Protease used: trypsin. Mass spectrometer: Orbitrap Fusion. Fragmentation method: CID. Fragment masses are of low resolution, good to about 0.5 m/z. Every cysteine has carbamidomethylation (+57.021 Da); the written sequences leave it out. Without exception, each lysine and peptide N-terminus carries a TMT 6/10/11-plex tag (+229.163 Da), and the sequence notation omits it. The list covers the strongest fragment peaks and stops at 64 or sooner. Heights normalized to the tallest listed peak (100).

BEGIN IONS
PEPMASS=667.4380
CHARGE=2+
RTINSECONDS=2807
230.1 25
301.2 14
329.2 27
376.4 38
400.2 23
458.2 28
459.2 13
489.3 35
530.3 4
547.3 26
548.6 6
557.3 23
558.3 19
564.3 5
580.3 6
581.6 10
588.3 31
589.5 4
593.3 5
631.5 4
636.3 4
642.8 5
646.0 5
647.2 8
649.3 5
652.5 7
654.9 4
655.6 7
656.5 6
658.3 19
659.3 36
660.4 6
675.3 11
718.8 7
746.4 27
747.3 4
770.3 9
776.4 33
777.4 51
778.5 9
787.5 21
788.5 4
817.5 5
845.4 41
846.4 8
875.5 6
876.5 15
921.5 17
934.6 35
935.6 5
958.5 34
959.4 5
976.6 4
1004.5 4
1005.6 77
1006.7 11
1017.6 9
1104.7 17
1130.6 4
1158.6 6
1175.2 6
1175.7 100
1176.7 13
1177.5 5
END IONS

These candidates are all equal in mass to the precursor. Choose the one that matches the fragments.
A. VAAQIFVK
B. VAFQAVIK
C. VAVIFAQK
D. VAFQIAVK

B.

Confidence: 0.99
Peak identities:
mz,ion
376.4,y1
489.3,y2
588.3,y3
787.5,y5
934.6,y6
1005.6,y7
329.2,b1
400.2,b2
547.3,b3
675.3,b4
746.4,b5
845.4,b6
958.5,b7
530.3,b3-17
301.2,a1
817.5,a6
747.3,b5 iso1
788.5,y5 iso1
846.4,b6 iso1
935.6,y6 iso1
959.4,b7 iso1
1006.7,y7 iso1